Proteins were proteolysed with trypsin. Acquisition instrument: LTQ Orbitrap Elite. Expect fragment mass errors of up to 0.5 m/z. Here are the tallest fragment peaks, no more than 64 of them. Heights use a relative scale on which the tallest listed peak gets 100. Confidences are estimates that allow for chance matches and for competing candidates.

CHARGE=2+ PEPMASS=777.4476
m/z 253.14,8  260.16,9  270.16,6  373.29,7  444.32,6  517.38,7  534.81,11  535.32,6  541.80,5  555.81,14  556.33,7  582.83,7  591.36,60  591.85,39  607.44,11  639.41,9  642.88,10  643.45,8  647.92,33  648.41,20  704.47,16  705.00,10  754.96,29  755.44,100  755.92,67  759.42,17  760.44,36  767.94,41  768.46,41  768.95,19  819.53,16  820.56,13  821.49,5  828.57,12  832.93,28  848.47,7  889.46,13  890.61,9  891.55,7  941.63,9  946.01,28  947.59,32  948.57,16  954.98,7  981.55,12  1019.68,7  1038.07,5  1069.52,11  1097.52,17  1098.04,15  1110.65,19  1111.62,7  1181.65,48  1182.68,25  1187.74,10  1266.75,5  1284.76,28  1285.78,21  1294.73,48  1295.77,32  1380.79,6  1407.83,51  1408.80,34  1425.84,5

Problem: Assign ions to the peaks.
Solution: y2 at 260.16 | y3 at 373.29 | y4 at 444.32 | y5 at 607.44 | y10 at 1187.74 | y11 at 1284.76 | y11²⁺ at 642.88 | b2 at 270.16 | b7 at 848.47 | b8 at 947.59 | b9 at 1110.65 | b9²⁺ at 555.81 | b10 at 1181.65 | b10²⁺ at 591.36 | b11 at 1294.73 | b11²⁺ at 647.92 | b12 at 1407.83 | b12²⁺ at 704.47 | b2-NH3 at 253.14 | precursor-H2O²⁺ at 768.46 | b8 iso1 at 948.57 | b9 iso1 at 1111.62 | b10 iso1 at 1182.68 | y11 iso1 at 1285.78 | b11 iso1 at 1295.77 | b12 iso1 at 1408.80

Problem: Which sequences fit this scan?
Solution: LRPGNFYVYALLK (0.99)